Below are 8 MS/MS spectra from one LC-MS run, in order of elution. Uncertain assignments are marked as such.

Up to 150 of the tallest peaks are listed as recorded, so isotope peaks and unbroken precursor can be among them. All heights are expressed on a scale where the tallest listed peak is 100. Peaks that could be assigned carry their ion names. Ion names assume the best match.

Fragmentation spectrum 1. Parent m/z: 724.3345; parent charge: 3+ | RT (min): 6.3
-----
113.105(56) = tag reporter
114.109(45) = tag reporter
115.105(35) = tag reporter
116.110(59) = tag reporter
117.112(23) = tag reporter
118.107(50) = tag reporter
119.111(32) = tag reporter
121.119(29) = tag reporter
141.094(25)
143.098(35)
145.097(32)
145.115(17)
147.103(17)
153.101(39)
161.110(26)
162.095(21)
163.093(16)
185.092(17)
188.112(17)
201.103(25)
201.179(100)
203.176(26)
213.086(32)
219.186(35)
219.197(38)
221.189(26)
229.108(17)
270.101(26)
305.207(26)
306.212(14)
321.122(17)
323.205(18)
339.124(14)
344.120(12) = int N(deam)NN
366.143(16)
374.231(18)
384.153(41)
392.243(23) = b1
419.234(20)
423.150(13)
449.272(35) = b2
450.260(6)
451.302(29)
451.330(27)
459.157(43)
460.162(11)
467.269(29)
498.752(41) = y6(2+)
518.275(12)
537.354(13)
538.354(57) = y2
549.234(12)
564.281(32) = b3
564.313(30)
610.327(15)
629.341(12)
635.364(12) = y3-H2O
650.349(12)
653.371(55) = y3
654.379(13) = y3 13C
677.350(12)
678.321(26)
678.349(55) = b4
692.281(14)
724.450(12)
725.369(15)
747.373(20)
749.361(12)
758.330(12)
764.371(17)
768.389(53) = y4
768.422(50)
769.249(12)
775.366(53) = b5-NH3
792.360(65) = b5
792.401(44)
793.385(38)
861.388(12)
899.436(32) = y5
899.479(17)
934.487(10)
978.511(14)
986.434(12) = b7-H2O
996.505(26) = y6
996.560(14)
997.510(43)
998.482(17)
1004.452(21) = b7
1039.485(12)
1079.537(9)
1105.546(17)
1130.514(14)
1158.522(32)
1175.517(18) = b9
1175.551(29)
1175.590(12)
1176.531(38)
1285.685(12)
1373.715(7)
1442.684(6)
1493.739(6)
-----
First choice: (itraq8)-SGN(deam)NNPDGNPMDDSK(itraq8)
Assignment confidence: uncertain, 45%
Alternative assignments: (itraq8)-SGNNN(deam)PDGNPMDDSK(itraq8) - uncertain, 45%; (itraq8)-SGNN(deam)NPDGNPMDDSK(itraq8) - outside chance, 5%

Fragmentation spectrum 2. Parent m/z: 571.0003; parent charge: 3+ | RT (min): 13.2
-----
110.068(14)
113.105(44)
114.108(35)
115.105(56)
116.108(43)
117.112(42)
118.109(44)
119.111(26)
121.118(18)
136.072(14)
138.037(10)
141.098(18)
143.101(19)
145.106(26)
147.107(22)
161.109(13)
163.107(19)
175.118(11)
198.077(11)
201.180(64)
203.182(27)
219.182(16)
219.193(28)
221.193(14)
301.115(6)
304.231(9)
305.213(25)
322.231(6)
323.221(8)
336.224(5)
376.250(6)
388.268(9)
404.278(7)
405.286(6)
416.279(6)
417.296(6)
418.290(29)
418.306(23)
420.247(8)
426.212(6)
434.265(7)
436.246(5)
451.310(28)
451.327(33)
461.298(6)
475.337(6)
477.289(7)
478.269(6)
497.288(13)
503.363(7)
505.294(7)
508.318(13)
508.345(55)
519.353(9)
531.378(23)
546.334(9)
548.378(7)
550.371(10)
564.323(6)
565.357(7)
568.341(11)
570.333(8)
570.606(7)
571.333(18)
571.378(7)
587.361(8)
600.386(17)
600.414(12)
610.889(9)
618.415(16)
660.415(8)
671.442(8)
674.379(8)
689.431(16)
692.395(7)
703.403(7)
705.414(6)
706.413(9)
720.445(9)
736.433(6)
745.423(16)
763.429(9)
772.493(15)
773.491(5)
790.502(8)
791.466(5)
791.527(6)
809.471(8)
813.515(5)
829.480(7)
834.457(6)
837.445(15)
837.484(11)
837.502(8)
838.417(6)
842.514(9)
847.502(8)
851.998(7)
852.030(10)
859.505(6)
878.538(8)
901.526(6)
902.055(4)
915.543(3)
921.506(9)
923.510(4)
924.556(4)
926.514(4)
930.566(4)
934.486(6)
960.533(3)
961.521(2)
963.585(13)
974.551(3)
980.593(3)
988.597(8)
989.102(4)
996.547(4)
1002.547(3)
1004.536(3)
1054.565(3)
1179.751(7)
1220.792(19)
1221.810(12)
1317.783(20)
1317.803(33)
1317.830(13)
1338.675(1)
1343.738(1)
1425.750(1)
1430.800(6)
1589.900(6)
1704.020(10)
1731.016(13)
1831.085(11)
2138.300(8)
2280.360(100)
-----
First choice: no peptide assigned

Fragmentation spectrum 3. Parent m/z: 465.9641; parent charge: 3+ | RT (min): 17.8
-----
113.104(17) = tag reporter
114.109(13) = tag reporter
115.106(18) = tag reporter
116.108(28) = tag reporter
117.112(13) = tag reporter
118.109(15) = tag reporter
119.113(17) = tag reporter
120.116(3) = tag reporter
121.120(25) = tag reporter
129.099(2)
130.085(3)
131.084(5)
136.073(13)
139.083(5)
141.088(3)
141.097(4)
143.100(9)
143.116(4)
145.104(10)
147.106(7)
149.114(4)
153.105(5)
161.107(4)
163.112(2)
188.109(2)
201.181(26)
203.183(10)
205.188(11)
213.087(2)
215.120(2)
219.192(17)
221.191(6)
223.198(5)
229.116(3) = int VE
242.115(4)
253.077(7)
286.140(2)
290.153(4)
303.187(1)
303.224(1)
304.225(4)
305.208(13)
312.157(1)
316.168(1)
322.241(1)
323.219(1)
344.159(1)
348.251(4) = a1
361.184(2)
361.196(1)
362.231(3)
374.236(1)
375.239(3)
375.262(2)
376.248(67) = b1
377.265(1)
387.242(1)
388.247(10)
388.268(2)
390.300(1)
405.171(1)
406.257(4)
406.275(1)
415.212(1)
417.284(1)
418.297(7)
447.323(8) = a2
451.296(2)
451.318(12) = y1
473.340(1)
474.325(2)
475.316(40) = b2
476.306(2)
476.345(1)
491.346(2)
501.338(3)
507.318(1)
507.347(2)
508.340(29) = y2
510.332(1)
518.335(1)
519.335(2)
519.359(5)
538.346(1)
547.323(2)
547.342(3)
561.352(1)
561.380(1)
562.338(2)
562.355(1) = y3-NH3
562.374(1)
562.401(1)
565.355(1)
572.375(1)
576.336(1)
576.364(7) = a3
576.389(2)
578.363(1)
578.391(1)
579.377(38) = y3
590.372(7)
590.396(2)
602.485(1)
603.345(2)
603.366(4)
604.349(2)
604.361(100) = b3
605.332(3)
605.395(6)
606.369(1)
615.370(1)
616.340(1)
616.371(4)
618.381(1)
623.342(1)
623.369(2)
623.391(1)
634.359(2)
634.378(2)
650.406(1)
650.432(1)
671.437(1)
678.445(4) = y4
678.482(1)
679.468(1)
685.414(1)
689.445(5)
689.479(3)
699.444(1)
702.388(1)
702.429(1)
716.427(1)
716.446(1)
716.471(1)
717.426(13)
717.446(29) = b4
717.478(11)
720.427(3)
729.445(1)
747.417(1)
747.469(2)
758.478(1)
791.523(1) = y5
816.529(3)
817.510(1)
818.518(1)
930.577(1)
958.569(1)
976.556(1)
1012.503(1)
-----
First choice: (itraq8)-AVELVAGK(itraq8) at M+1
Assignment confidence: probable, 95%
Molecular formula: C49[13C]14H111N15[15N]2O17 | Monoisotopic mass: 1393.8754 Da

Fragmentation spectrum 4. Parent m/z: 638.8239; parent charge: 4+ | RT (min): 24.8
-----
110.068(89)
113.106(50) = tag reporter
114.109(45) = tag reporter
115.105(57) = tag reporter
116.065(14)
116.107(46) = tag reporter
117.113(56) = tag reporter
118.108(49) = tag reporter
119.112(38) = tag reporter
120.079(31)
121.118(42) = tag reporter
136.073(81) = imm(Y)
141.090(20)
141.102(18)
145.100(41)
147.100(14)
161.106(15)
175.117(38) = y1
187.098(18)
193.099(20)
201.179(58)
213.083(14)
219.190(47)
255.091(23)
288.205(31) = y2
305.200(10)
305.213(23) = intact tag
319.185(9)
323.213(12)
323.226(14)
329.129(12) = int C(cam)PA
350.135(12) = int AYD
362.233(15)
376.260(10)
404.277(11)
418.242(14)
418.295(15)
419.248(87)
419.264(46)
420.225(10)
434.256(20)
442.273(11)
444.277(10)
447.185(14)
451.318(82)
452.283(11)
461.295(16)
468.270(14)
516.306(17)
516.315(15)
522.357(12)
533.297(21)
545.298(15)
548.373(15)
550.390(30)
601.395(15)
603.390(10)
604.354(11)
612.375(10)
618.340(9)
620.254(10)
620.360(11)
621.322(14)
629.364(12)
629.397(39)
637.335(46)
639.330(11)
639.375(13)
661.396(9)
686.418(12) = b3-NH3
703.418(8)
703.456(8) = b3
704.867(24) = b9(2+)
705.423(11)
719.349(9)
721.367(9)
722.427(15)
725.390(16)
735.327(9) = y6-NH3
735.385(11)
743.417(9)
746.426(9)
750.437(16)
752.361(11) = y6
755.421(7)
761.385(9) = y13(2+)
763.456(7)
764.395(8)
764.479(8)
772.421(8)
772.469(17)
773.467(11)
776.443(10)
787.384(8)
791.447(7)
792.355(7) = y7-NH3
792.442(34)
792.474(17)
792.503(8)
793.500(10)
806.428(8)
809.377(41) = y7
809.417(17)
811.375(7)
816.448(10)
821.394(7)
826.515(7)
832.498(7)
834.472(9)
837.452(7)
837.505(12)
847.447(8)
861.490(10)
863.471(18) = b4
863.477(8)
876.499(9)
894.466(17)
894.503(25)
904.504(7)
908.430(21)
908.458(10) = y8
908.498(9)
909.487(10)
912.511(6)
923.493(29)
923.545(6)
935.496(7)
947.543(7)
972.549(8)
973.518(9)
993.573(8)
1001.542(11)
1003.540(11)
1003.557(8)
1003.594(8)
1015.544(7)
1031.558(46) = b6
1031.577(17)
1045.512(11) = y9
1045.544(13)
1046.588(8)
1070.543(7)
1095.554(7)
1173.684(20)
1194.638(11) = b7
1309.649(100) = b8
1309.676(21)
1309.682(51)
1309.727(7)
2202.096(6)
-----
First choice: (itraq8)-RIEC(cam)PAYDVVHVGN(deam)GYEIR
Assignment confidence: favoured, 80%

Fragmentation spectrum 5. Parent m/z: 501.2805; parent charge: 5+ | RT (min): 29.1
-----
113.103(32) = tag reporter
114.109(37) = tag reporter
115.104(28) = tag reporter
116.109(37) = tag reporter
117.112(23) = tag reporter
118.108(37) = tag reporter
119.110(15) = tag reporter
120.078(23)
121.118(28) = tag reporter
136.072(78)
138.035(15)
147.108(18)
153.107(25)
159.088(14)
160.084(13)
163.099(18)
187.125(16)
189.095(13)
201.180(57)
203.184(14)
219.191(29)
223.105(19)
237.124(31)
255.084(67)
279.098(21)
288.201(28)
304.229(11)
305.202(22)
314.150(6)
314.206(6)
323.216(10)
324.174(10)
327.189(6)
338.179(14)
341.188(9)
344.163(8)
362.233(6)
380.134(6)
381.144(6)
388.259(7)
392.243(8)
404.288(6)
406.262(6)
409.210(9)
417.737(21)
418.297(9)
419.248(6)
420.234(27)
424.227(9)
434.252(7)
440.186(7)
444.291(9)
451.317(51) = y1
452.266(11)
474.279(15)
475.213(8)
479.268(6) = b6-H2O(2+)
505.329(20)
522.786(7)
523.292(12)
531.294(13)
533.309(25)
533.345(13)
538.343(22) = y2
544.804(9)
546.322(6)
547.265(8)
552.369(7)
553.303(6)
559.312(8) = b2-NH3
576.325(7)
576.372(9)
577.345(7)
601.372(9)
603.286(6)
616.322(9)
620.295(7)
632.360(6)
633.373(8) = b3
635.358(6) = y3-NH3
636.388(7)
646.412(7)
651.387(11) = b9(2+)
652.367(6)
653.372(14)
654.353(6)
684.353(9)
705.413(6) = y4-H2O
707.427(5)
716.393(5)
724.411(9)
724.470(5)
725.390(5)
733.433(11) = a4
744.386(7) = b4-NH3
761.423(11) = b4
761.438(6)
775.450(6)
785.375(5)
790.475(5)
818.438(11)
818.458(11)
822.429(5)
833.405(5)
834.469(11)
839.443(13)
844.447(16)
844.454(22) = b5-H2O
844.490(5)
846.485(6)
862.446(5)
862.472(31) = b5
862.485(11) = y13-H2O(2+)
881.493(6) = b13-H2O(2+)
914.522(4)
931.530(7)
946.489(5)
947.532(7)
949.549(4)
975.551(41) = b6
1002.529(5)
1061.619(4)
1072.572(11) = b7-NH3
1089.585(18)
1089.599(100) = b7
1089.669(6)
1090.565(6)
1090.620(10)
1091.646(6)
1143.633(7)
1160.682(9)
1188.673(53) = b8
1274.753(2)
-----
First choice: (itraq8)-RDGQTLNVLVTYDANSK(itraq8)
Assignment confidence: probable, 85%
Molecular formula: C94[13C]14H180N30[15N]2O35 | Monoisotopic mass: 2501.3699 Da | Error: -1.5 ppm

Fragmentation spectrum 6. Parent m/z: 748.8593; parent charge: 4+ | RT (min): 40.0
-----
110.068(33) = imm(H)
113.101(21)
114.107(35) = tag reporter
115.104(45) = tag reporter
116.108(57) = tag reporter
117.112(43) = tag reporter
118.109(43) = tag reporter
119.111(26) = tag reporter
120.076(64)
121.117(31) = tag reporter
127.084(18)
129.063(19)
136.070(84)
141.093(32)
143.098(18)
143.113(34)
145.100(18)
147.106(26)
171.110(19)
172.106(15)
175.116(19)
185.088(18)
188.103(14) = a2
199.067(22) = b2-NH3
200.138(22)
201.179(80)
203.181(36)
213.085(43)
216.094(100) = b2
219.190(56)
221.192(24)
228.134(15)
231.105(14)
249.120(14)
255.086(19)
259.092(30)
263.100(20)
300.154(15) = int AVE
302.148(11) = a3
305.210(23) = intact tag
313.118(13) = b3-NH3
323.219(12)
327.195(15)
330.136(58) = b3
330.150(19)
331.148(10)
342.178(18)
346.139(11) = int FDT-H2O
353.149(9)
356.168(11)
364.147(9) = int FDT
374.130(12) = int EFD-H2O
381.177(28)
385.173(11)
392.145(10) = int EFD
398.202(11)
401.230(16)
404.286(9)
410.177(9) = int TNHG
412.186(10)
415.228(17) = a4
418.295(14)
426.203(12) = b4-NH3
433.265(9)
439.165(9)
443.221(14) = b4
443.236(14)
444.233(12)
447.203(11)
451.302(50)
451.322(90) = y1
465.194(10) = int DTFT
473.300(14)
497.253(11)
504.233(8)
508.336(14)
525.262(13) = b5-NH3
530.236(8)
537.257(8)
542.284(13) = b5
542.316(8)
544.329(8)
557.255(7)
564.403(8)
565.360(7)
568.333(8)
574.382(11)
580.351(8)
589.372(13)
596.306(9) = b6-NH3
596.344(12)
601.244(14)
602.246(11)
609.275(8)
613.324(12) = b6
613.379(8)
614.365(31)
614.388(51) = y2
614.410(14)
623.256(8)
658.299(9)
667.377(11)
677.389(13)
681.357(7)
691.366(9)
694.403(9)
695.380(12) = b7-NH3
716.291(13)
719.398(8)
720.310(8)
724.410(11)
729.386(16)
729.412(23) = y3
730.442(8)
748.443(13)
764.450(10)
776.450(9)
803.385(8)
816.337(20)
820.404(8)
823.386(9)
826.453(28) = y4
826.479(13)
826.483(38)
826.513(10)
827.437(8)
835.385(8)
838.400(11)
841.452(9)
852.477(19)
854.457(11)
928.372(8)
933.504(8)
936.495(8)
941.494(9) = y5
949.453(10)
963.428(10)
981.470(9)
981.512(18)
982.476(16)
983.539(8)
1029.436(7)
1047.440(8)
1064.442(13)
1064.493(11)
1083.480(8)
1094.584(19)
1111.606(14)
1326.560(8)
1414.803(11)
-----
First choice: TNNIVAVEFDTFTNHGYQDPDYK(itraq8)
Assignment confidence: probable, 90%
Molecular formula: C127[13C]7H194N33[15N]O44 | Monoisotopic mass: 2991.4193 Da | Error: -3.8 ppm | Organism: Arachis hypogaea

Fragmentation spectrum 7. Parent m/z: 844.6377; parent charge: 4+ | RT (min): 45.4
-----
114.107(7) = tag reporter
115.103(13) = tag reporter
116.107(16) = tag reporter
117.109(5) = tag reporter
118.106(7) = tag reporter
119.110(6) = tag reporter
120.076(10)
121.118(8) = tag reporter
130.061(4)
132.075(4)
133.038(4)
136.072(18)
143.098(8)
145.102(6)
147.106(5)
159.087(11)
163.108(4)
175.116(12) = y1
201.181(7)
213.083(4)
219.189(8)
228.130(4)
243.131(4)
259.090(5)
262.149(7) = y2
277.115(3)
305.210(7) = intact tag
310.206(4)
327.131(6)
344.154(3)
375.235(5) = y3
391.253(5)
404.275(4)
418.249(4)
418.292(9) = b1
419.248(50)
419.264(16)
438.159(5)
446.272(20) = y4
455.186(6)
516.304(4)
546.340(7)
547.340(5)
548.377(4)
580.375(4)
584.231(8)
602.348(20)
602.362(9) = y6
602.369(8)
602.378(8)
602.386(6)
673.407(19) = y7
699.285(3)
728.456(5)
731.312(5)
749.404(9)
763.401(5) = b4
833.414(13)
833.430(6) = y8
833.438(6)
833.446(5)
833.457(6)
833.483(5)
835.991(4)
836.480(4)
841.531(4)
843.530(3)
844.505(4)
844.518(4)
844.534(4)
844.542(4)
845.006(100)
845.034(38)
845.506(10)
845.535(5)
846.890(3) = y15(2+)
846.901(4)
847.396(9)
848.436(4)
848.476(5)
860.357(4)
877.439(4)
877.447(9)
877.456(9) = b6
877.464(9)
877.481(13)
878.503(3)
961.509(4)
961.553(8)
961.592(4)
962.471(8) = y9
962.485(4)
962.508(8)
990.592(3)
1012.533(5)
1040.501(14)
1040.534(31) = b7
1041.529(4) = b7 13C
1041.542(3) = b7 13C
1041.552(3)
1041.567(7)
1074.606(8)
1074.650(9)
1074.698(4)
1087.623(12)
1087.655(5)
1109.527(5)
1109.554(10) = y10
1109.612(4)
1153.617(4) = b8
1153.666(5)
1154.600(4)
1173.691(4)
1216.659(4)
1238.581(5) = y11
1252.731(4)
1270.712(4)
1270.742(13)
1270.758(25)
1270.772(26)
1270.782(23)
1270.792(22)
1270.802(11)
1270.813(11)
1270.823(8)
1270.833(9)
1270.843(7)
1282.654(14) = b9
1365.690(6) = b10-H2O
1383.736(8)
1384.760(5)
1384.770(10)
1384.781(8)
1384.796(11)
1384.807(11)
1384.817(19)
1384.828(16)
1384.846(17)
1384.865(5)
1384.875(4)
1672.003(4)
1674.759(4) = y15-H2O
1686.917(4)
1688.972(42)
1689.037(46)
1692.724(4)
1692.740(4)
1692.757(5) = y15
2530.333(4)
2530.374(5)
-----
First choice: (itraq8)-IESEGGYIETWNPN(deam)NQEFQ(deam)C(cam)AGVALSR
Assignment confidence: outside chance, 30%
Alternative assignments: (itraq8)-IESEGGYIETWNPNN(deam)QEFQ(deam)C(cam)AGVALSR - outside chance, 30%; (itraq8)-IESEGGYIETWNPNNQ(deam)EFQ(deam)C(cam)AGVALSR - outside chance, 10%; (itraq8)-IESEGGYIETWNPNNQEFQ(deam)C(cam)AGVALSR at M+1 - outside chance, 5%

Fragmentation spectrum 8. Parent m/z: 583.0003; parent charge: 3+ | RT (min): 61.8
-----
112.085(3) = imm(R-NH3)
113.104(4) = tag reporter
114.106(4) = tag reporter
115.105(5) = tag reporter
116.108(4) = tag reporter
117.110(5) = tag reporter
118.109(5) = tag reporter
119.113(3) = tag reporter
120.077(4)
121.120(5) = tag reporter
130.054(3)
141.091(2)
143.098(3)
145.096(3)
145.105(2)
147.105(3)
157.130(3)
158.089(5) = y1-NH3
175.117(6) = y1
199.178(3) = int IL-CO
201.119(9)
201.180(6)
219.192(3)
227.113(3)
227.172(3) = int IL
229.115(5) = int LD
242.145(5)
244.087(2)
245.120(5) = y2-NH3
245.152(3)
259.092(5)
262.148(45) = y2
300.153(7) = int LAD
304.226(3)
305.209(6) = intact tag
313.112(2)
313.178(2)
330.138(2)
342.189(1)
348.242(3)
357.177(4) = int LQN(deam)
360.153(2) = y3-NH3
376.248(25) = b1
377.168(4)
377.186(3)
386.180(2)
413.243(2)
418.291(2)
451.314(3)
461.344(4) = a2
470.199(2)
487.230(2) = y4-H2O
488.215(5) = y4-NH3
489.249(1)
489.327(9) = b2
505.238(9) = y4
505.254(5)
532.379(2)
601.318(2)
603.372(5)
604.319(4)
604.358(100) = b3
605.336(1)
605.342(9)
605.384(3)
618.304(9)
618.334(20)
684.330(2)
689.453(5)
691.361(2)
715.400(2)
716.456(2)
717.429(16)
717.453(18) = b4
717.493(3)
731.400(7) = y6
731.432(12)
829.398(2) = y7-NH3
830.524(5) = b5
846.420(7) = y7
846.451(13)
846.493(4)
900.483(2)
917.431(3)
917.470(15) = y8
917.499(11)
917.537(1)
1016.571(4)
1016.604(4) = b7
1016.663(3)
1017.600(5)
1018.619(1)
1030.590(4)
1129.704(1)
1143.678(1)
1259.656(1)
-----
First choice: (itraq8)-ALDILADILQN(deam)SR
Assignment confidence: secure, 99%
Molecular formula: C69[13C]7H131N20[15N]O25 | Monoisotopic mass: 1745.9830 Da | Error: -2.3 ppm

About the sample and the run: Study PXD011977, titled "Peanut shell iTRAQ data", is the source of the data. Species: Arachis hypogaea. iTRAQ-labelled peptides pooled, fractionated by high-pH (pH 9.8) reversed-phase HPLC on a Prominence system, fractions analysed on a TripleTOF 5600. Digestion was done with trypsin. The mass spectrometer was TripleTOF 5600.